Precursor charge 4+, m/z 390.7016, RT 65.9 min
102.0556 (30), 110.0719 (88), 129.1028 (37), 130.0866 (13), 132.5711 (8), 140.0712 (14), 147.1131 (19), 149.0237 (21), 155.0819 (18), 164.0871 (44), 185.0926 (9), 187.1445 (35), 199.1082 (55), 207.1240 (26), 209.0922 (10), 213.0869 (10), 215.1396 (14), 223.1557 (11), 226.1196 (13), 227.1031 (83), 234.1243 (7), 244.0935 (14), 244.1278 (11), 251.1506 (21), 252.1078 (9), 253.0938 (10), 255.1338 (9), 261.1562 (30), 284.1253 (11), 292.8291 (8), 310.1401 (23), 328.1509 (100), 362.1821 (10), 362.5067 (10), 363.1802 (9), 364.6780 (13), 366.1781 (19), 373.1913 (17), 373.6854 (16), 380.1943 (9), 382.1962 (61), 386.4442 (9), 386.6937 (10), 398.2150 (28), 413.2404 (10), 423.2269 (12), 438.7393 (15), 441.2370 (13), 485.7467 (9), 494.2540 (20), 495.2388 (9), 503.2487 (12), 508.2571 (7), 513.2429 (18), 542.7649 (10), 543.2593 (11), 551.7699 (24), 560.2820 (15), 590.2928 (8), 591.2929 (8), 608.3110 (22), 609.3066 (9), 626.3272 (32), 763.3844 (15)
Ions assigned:
a1+: 102.0556
y1-H2O+: 129.1028
y1-NH3+: 130.0866
y1+: 147.1131
a2+: 199.1082
b2-H2O+: 209.0922
b2+: 227.1031
b3-H2O+: 310.1401
b3+: 328.1509
p-NH3++++: 386.4442
p-NH3++++ M+1: 386.6937
a4+: 413.2404
b4-H2O+: 423.2269
b4+: 441.2370
y9-H2O++: 494.2540
y9++: 503.2487
y10-NH3++: 551.7699
y10++: 560.2820
y11-NH3++: 608.3110
Candidate: EPTLNKVLDAC[+57.0215]DGK
Confidence: 90%
Molecular formula: C65H110N18O24S | Calculated mass: 1558.7661 Da | Precursor error: +7.2 ppm | Backbone bonds with an ion: 5 of 13 | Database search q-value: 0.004 | Source protein: Cilia- and flagella-associated protein 43 (CFAP43, Q8NDM7) | Observed mass: 1558.777 Da | Residues the ladder does not order: E1-P2, K6-G13

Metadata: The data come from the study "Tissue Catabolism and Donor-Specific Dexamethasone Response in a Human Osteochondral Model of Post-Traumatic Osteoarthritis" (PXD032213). This sample is of Homo sapiens origin. Recorded for this sample: material: articular cartilage; clinical group: normal (Collins grade 0-1); treatment: no treatment; time: 21 days culture; medium: low-glucose phenol red-free DMEM. The proteins underwent trypsin digestion. Fragmentation by HCD; spectra measured on Q Exactive HF-X.